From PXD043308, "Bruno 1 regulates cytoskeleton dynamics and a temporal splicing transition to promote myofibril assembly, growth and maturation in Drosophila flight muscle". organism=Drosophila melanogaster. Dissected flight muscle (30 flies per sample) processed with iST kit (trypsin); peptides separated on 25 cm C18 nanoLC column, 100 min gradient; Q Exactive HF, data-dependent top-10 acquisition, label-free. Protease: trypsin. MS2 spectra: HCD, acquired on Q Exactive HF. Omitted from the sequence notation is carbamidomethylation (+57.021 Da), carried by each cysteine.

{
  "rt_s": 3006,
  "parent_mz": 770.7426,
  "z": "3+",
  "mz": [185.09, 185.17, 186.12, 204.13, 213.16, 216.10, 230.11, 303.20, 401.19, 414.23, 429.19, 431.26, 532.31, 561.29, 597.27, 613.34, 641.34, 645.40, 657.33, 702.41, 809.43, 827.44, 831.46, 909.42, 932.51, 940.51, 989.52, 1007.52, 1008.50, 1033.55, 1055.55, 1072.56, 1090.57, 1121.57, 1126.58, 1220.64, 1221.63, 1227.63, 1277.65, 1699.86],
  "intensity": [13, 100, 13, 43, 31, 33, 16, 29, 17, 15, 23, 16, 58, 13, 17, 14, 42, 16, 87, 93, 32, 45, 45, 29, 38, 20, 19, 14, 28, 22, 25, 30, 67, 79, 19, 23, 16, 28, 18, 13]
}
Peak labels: 204.13: y2 +GK, 303.20: y3 +V, 431.26: y4 +Q, 532.31: y5 +T, 645.40: y6 +I, 702.41: y7 +G, 831.46: y8 +E, 932.51: y9 +T, 1033.55: y10 +T, 1090.57: y11 +G, 213.16: b2 +LV, 641.34: b6, 809.43: b8 +PA, 1121.57: b11 +PTN, 561.29: b11^2+, 1220.64: b12 +V, 186.12: y2-18, 414.23: y4-17, 1072.56: y11-18, 989.52: b10-18, 185.17: a2, 613.34: a6, 230.11: internal TQ, 429.19: internal GYAH
Interpretation: LVGYAHPAPTNVGTTEGITQVGK
Estimated confidence: confident, 99%
Mods: none
Calculated mass: 2309.2016 Da
Explained intensity: 68%
Bonds covered: 14 of 22
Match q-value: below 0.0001
Organism: Drosophila melanogaster
Another precursor seems to contribute: SQVTADLGIPEQQR/2 at m/z 771.40, with 216.10: b2, 657.33: y5, 827.44: y7, 1055.55: y9, 1126.58: y10, 1227.63: y11